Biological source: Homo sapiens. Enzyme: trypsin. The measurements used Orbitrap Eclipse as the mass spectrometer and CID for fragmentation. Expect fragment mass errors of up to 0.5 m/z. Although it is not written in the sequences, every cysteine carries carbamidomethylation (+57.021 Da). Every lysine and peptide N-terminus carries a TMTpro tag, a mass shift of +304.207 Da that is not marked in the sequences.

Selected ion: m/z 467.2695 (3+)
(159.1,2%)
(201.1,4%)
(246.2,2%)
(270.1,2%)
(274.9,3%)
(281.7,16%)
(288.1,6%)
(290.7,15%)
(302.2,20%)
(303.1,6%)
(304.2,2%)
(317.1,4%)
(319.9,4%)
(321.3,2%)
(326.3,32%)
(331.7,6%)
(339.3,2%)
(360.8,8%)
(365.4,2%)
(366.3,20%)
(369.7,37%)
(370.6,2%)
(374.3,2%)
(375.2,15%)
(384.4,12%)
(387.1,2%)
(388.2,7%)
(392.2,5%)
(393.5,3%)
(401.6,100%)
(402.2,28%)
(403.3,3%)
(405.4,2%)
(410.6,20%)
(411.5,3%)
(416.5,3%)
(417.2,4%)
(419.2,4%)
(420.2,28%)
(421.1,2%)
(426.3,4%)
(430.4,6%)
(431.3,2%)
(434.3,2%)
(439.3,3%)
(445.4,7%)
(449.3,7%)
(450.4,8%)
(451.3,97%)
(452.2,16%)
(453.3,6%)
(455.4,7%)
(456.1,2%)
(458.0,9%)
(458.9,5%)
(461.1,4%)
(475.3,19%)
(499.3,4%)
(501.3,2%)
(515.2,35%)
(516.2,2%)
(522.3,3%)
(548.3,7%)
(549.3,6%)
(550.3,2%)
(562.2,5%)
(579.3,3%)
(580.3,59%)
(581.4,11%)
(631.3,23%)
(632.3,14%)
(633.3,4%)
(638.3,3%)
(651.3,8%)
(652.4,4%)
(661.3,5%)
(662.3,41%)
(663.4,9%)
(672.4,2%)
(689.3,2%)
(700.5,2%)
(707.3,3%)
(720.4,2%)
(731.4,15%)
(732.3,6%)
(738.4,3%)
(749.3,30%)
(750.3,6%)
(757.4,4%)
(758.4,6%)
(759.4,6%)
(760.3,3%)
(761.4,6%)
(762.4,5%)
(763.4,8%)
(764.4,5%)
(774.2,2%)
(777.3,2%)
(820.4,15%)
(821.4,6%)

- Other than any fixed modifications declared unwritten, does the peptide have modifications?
  No, nothing to report.

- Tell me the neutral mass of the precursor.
  Mass (neutral) 1398.787 Da, computed as (m/z − 1.00728) × 3.

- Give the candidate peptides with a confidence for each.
  DEISAEK (99%)

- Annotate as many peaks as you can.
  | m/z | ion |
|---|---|
| 290.7 | y2^2 |
| 326.3 | y3^2 |
| 360.8 | y4-18^2 |
| 366.3 | b4-18^2 |
| 369.7 | y4^2 |
| 375.2 | b4^2 |
| 392.2 | a1 |
| 401.6 | b5-18^2 |
| 410.6 | b5^2 |
| 420.2 | b1 |
| 421.1 | b1+i |
| 451.3 | y1 |
| 452.2 | y1+i |
| 475.3 | b6^2 |
| 580.3 | y2 |
| 581.4 | y2+i |
| 651.3 | y3 |
| 652.4 | y3+i |
| 662.3 | b3 |
| 663.4 | b3+i |
| 731.4 | b4-18 |
| 732.3 | b4-18+i |
| 738.4 | y4 |
| 749.3 | b4 |
| 750.3 | b4+i |
| 820.4 | b5 |
| 821.4 | b5+i |

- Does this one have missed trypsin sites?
  No.